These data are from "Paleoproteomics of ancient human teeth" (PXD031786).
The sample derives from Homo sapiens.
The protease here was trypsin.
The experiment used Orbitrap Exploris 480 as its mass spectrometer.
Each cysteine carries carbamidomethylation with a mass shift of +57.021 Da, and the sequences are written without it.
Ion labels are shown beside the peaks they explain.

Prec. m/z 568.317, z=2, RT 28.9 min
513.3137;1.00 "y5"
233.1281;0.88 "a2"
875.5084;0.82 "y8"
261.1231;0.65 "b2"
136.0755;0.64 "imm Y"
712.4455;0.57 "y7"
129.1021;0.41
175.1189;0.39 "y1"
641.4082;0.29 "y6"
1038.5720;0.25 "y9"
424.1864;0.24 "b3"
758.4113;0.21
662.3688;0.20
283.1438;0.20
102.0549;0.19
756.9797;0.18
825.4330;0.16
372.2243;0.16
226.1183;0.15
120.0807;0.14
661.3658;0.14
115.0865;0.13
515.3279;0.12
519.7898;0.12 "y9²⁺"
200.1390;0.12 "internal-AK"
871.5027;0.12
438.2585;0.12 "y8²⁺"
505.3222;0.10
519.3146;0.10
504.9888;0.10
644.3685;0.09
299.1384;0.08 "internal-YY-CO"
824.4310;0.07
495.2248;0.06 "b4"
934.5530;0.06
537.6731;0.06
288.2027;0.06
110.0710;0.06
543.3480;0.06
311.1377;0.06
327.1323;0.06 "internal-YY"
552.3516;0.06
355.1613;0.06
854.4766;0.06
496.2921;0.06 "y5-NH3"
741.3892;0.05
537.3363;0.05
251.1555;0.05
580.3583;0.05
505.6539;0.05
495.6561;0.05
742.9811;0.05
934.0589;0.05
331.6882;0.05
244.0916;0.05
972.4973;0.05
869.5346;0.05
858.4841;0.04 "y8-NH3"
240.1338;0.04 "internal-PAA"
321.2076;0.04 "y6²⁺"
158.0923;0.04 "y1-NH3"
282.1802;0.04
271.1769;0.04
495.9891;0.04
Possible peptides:
* PYYAKPAAVR - very high
Modified residues: none; Molecular formula: C54H82N14O13; Calculated monoisotopic mass: 1134.6186 Da; Share of listed intensity explained: 61%; Source protein: Kappa-casein (CSN3, P02668); Position in protein: 80-89